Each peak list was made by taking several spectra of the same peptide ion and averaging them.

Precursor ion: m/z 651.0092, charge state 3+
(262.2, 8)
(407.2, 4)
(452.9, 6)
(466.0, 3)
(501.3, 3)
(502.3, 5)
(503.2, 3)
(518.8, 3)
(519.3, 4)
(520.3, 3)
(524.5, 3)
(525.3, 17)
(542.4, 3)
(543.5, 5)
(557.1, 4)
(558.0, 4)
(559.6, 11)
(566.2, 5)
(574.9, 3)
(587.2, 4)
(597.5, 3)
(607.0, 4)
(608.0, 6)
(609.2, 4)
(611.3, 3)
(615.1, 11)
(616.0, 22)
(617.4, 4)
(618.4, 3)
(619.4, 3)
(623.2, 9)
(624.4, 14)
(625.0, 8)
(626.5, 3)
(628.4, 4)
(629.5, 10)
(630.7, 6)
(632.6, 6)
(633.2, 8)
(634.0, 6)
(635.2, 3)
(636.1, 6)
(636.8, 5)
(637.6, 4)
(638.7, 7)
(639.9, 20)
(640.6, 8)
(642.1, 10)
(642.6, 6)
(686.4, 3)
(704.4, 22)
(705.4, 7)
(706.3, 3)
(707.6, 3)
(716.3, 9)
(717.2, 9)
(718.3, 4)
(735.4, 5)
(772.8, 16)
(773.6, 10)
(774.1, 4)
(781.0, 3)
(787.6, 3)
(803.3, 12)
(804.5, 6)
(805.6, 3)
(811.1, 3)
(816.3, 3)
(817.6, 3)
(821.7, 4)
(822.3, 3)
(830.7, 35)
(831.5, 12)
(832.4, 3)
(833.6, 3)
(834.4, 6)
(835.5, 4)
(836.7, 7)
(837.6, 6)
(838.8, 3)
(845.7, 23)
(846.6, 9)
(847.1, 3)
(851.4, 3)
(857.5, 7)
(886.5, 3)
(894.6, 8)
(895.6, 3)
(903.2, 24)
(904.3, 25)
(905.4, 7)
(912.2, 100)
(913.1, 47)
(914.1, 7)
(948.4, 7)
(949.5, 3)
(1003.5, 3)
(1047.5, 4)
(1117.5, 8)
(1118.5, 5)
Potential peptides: {"KYDINTVNVTVGKQEDK": "99%"}
Modified residues: none
Molecular formula: C84H139N23O30
Calculated monoisotopic mass: 1950.0058 Da
Explained intensity: 45%
Order not shown by the fragments: N5-T6, G12-K13, Q14-E15, D16-K17
What each peak is: y2 (262.2); b3 (407.2); y4 (519.3); y10²⁺ (559.6); b11²⁺ (624.4); y6 (704.4); y6 13C (705.4); y13²⁺ (716.3); b6-H2O or b13²⁺ (717.2); b6 (735.4); y14²⁺ (772.8); y7 (803.3); y15²⁺ (830.7); b7 (834.4); b7 13C (835.5); b15²⁺ (845.7); b16²⁺ or y16-H2O²⁺ (903.2); y8 (904.3); y8 13C (905.4); y16²⁺ (912.2); b8 (948.4); b8 13C (949.5); y9 (1003.5); b9 (1047.5); y10 (1117.5); y10 13C (1118.5)

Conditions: Origin (species): Rattus norvegicus. Fragmentation method: CID. Fragment m/z values are accurate only to about 0.5.